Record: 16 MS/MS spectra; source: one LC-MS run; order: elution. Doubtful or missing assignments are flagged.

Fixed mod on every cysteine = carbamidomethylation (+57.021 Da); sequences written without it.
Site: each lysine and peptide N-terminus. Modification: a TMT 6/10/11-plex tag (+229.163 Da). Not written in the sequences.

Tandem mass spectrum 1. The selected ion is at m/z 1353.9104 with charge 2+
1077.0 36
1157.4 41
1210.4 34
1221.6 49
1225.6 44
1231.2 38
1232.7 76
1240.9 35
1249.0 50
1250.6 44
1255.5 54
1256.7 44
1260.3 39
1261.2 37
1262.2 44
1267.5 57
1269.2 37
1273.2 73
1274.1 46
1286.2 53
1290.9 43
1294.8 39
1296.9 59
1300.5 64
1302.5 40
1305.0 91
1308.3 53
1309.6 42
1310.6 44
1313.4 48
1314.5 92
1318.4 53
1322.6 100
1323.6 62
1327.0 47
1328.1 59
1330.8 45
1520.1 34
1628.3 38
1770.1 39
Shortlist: not identified

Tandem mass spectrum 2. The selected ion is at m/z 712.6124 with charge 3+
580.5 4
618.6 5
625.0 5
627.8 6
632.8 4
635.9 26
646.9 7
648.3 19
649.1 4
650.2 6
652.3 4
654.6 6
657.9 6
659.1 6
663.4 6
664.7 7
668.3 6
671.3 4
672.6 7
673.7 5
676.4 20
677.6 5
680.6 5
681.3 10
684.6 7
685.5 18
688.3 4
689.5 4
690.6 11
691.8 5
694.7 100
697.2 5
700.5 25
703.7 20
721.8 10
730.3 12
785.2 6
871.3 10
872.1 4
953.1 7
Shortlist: unidentified

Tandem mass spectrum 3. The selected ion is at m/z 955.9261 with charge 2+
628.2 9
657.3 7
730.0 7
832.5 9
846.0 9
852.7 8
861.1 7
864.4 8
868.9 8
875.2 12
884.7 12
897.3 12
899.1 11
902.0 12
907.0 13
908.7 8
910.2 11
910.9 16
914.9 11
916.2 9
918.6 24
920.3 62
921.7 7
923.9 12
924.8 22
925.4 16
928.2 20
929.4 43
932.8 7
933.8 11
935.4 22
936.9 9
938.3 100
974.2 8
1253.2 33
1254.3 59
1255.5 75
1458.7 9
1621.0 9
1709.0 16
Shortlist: unknown

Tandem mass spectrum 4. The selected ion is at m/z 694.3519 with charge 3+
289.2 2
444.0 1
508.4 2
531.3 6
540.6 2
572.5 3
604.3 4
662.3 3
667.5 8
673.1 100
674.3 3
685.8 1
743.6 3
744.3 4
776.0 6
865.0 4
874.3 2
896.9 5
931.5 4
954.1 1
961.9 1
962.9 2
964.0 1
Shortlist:
1. M(ox)KSEEQPMDLENR: probable
Elemental formula: C80[13C]8H147N21[15N]2O30S2; Error: +0.2 ppm; Intensity explained: 15%; Protein match: Remodeling and spacing factor 1 (RSF1, Q96T23)
Marked peaks: 289.2 [y2], 531.3 [y4], 604.3 [b6²⁺], 776.0 [b9²⁺], 874.3 [y7], 896.9 [b11²⁺]

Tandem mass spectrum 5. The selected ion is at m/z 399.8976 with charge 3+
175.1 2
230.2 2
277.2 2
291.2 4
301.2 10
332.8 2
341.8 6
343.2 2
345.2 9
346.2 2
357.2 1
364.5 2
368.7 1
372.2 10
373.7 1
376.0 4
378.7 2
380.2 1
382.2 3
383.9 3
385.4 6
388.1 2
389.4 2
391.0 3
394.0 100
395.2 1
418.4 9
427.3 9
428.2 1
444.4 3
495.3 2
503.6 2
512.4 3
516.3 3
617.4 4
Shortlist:
1. DVHTLLDR: possible
Marked peaks: 291.2 [b3²⁺], 341.8 [b4²⁺], 345.2 [b1], 394.0 [p-H2O³⁺], 418.4 [y7-H2O²⁺], 427.3 [y7²⁺], 444.4 [b2], 512.4 [b7²⁺], 516.3 [y4], 617.4 [y5]

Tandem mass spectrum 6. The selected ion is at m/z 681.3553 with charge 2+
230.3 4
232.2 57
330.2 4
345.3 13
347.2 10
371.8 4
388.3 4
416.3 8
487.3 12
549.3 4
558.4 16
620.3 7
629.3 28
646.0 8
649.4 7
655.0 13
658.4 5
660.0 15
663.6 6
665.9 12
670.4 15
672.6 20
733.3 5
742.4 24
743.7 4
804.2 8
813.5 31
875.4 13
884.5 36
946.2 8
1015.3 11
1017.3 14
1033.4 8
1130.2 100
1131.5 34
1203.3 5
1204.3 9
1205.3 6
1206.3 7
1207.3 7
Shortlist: none found

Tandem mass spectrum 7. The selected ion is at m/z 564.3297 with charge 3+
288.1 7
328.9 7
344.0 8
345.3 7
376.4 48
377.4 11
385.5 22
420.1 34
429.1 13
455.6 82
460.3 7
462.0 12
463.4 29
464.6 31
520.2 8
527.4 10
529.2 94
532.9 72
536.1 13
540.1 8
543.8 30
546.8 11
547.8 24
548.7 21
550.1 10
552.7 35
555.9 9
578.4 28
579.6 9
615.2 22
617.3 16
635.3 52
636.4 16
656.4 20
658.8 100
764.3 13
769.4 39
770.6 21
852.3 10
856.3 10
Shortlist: none found

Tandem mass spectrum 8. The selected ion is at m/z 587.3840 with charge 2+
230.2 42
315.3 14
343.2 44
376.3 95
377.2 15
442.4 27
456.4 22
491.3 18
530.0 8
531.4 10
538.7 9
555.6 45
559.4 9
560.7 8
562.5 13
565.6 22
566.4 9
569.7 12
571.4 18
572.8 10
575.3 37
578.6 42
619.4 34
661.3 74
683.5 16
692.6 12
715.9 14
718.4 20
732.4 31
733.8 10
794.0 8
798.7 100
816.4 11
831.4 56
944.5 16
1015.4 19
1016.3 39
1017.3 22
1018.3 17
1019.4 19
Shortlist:
1. LVALGDK: likely
Marked peaks: 315.3 [a1], 343.2 [b1], 376.3 [y1], 377.2 [y1 M+1], 442.4 [b2], 491.3 [y2], 578.6 [p-H2O²⁺], 661.3 [y4], 683.5 [b5], 732.4 [y5], 831.4 [y6]

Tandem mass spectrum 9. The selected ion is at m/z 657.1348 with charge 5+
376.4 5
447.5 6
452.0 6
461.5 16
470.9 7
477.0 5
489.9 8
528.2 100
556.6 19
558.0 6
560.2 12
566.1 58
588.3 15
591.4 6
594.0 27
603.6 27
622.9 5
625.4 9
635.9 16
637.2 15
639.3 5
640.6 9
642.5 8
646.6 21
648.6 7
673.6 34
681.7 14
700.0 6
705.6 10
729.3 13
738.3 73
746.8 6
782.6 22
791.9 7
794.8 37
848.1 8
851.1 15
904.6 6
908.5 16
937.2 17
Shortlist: no peptide assigned

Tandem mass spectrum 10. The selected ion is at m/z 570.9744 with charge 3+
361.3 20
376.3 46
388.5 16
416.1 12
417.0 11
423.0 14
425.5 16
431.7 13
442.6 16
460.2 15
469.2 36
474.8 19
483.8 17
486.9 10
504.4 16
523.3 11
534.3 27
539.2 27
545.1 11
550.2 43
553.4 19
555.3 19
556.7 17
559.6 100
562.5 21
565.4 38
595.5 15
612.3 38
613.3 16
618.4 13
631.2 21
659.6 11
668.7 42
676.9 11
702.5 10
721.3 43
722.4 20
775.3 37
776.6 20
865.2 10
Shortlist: no peptide assigned

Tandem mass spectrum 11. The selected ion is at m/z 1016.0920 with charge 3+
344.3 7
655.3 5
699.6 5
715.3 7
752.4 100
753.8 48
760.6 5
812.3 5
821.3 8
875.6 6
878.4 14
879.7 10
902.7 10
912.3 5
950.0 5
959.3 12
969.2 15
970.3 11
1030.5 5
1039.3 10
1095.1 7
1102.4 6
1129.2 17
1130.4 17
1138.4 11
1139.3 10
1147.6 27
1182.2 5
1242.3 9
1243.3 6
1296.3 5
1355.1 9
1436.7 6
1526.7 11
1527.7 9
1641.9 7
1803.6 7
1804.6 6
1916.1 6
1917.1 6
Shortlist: no reliable match

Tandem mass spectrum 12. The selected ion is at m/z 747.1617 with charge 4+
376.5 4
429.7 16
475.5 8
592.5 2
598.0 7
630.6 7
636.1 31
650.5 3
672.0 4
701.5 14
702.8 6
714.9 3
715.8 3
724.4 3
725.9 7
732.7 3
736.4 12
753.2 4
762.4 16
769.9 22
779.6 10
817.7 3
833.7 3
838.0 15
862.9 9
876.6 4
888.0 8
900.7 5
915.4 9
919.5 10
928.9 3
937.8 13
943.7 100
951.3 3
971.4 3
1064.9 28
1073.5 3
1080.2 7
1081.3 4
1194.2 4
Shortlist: none found

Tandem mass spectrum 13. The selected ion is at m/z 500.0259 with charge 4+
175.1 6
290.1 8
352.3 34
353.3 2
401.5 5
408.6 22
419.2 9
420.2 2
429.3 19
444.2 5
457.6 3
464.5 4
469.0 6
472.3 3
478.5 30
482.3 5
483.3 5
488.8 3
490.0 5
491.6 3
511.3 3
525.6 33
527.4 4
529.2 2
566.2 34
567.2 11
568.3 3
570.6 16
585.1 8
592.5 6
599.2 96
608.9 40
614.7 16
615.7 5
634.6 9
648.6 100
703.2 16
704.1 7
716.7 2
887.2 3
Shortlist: not identified

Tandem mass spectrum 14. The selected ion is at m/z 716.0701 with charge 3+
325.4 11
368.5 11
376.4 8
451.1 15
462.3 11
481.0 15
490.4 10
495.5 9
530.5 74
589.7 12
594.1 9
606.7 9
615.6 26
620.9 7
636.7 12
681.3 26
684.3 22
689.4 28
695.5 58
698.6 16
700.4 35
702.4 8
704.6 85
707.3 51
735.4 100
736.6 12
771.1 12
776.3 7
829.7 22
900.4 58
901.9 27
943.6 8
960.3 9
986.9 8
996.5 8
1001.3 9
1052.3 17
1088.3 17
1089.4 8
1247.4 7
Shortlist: no confident match

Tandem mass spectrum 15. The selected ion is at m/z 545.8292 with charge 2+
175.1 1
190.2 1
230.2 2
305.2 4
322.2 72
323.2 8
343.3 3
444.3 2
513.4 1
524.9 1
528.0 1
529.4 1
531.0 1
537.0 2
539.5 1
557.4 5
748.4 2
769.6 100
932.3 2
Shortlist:
1. ITLPDFR: likely
Marked peaks: 175.1 [y1], 305.2 [y2-NH3], 322.2 [y2], 343.3 [b1], 529.4 [a3], 537.0 [p-H2O²⁺], 557.4 [b3], 748.4 [y6], 769.6 [b5]

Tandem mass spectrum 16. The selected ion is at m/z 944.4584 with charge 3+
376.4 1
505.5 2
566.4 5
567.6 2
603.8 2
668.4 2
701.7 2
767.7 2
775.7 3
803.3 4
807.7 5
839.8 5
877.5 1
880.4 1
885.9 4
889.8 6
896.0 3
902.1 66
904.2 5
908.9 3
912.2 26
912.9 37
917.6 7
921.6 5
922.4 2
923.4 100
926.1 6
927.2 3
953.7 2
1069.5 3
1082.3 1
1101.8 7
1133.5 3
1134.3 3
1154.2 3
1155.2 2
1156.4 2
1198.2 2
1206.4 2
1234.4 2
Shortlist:
1. AAGLATM(ox)ISTM(ox)RPDIDNMDEYVR: probable
Elemental formula: C115[13C]4H196N31[15N]O41S3; Error: +1.1 ppm; Intensity explained: 7%; Protein match: Splicing factor 3B subunit 1 (SF3B1, O75533)
Marked peaks: 885.9 [y14²⁺], 896.0 [b15²⁺], 926.1 [y7], 927.2 [y7 M+1], 1133.5 [b19²⁺], 1154.2 [y9], 1155.2 [y9 M+1]

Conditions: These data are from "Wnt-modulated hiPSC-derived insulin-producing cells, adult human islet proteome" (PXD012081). Species sampled: Homo sapiens. Enzyme: trypsin. The instrument in this experiment was Orbitrap Fusion; ions were fragmented by CID. Fragment masses are of low resolution, good to about 0.5 m/z.